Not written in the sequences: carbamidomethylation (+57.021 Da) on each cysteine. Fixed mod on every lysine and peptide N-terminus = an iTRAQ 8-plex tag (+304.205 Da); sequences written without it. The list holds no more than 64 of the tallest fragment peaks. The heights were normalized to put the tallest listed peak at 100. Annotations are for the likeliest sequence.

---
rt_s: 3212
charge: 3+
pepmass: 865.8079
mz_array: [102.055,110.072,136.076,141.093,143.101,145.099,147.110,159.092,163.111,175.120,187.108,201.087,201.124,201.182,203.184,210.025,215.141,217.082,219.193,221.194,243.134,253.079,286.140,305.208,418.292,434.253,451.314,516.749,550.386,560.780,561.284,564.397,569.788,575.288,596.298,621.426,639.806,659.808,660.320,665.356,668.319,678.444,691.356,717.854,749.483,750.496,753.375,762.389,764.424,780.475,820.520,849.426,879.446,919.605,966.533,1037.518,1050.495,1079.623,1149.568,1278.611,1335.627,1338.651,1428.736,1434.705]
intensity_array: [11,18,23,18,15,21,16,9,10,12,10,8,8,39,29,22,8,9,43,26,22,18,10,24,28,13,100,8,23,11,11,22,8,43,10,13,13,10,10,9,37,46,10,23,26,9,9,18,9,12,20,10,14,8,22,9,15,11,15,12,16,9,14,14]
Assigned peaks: 102.055 is immonium E | 286.140 is VEG internal | 434.253 is b1 | 451.314 is y1 | 550.386 is y2 | 621.426 is y3 | 678.444 is y4 | 691.356 is b3 | 749.483 is y5 | 762.389 is b4 | 820.520 is y6 | 849.426 is b5 | 1050.495 is b7 | 1149.568 is b8 | 1278.611 is b9 | 1335.627 is b10 | 1434.705 is b11
Hits: {"EQEASSNVEGVLEVAAGAVK": "high, 99%"}
Modified residues: only the fixed ones
Elemental formula: C97[13C]14H187N29[15N]2O39
Precursor error: +0.2 ppm
Cleavages seen: 15 of 19
Measured neutral mass: 2594.402 Da
Order not fixed by the main ion series: Q2-E3, S6-N7, L12-V14

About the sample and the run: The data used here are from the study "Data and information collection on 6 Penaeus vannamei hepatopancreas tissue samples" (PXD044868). The sample is from Penaeus vannamei. Sample conditions: material: hepatopancreas; treatment: white spot syndrome virus infection; time: 12 h post infection. Digestion enzyme: trypsin. The data come from Q Exactive HF.